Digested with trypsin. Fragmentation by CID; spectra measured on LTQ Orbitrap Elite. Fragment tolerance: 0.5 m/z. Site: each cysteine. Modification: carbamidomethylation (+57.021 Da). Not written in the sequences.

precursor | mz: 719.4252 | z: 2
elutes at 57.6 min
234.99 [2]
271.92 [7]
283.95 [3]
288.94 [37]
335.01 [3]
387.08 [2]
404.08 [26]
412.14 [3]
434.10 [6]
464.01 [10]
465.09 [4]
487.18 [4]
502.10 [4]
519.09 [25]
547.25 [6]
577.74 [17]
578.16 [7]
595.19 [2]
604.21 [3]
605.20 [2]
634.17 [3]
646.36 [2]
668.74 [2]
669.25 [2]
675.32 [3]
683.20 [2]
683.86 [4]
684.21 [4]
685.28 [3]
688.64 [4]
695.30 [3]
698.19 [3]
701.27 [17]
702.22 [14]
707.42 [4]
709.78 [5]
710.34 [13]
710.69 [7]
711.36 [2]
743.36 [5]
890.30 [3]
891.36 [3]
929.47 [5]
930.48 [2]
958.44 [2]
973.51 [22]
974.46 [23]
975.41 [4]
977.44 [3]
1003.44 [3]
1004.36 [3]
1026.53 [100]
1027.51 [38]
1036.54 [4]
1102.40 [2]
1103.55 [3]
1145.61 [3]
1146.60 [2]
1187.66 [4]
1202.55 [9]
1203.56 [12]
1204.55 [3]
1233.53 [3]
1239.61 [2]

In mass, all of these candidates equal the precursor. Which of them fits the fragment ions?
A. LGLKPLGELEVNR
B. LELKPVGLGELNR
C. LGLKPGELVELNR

The answer is C, LGLKPGELVELNR. Matched b and y ion counts: 8 for A, 4 for B and 12 for C.

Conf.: 99%
What each peak is:
288.94 → y2
743.36 → y6
929.47 → y8
1026.53 → y9
577.74 → y10^2+
412.14 → b4
695.30 → b7
1036.54 → b10
519.09 → b10^2+
710.34 → precursor-H2O^2+
930.48 → y8 13C
1027.51 → y9 13C